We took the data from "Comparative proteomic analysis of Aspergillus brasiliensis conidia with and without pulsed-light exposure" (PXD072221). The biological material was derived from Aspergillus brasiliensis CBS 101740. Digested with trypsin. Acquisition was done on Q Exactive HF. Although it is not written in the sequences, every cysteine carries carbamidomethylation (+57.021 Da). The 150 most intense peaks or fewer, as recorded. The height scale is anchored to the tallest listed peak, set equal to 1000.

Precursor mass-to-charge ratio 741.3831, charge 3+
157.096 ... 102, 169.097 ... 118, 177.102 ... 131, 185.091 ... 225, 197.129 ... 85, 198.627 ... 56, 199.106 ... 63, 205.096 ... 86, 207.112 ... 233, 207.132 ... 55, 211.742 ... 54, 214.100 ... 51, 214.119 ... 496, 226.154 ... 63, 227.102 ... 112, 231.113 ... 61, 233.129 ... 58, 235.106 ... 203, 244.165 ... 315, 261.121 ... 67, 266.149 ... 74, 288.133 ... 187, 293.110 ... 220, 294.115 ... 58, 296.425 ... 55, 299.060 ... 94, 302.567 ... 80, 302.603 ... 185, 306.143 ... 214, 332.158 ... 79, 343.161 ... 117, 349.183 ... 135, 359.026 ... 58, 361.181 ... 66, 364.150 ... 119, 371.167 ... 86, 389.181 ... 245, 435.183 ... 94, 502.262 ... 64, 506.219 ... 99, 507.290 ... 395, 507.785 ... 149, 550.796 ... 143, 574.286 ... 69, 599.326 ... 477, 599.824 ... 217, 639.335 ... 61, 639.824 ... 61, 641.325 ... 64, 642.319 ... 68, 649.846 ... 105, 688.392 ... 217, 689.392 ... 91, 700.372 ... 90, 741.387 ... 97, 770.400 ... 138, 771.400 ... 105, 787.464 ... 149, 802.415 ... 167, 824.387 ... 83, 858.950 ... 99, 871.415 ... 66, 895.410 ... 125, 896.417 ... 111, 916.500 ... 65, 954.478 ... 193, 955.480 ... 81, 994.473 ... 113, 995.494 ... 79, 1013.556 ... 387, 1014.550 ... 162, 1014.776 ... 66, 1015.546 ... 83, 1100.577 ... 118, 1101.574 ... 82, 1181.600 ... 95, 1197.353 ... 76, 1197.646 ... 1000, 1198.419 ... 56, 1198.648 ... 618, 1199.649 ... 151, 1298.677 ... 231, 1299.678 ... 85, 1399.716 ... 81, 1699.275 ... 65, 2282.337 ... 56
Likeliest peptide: AAAYEIGFTTPSPEVSQTKPK
How sure: very strong
Modifications: none; Molecular formula: C100H156N24O33; Calculated mass: 2221.1267 Da; Precursor mass error: +0.4 ppm; Intensity explained: 64%; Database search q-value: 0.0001; Protein match: NADH-ubiquinone oxidoreductase 78 kDa subunit, mitochondrial (ASPBRDRAFT_131030, A0A1L9UC52); Taxon: Aspergillus brasiliensis
Ion assignments: 1197.646 [y11] | 1198.648 [y11 13C] | 214.119 [b3] | 599.326 [y11^2+] | 507.290 [y9^2+] | 1013.556 [y9] | 244.165 [y2] | 207.112 [internal AY-CO] | 1298.677 [y12] | 185.091 [internal PS] | 293.110 [internal YE] | 599.824 [y11^2+ 13C] | 688.392 [y6] | 306.143 [internal AAY] | 235.106 [internal AY] | 802.415 [y15^2+] | 1199.649 [y11 13C2] | 787.464 [y7] | 550.796 [y10^2+] | 177.102 [internal GF-CO] | 364.150 [internal AYE] | 1100.577 [y10] | 227.102 [internal PE] | 649.846 [y12^2+] | 157.096 [internal PS-CO] | 506.219 [b5] | 858.950 [y16^2+] | 435.183 [internal AAYE] | 689.392 [y6 13C] | 700.372 [y13^2+] | 205.096 [internal GF] | 1299.678 [y12 13C] | 1101.574 [y10 13C] | 1399.716 [y13] | 916.500 [y8] | 641.325 [y12-NH3^2+] | 199.106 [internal TP] | 226.154 [y2-H2O] | 294.115 [internal YE 13C]